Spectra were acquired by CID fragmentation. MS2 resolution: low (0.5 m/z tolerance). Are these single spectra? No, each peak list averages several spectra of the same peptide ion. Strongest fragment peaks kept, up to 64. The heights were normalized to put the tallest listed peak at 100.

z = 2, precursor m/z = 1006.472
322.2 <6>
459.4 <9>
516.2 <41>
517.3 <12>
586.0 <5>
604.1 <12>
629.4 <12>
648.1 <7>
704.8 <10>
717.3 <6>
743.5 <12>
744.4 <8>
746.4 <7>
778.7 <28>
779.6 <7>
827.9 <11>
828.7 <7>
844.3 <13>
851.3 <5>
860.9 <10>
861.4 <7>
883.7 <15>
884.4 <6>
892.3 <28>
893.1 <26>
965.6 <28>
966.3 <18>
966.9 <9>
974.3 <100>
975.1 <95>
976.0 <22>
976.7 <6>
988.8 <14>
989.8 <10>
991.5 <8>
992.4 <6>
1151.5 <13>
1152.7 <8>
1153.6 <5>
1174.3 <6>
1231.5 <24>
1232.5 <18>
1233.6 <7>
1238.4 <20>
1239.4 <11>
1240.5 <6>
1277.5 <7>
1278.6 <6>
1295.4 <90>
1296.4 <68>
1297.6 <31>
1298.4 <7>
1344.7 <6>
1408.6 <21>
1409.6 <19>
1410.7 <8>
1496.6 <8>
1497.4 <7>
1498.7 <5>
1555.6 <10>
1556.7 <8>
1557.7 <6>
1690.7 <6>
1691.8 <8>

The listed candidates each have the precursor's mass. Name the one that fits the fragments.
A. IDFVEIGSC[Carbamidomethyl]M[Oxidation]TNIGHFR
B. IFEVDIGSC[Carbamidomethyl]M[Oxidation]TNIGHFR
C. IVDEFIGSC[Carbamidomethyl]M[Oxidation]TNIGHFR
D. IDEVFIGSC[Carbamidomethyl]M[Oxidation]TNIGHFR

IDEVFIGSC[Carbamidomethyl]M[Oxidation]TNIGHFR, choice D. The counts of b and y ions that match are 19 for A, 18 for B, 20 for C and 22 for D.

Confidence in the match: very high
Ions assigned:
y2 322.2
y3 459.4
y4 516.2
y4 isotope 517.3
b5 604.1
y5 629.4
y12++ 704.8
b6 717.3
y6 743.5
a7 746.4
y13++ 778.7
y14++ 827.9
y7 844.3
b8 861.4
y15++ 892.3
y8-NH3 974.3
y8 991.5
y8 isotope 992.4
y9 1151.5
y9 isotope 1152.7
y10 1238.4
y10 isotope 1239.4
y11-H2O 1277.5
y11 1295.4
y11 isotope 1296.4
y12 1408.6
y12 isotope 1409.6
b13 1496.6
b13 isotope 1497.4
y13 1555.6
y13 isotope 1556.7
b15 1690.7
b15 isotope 1691.8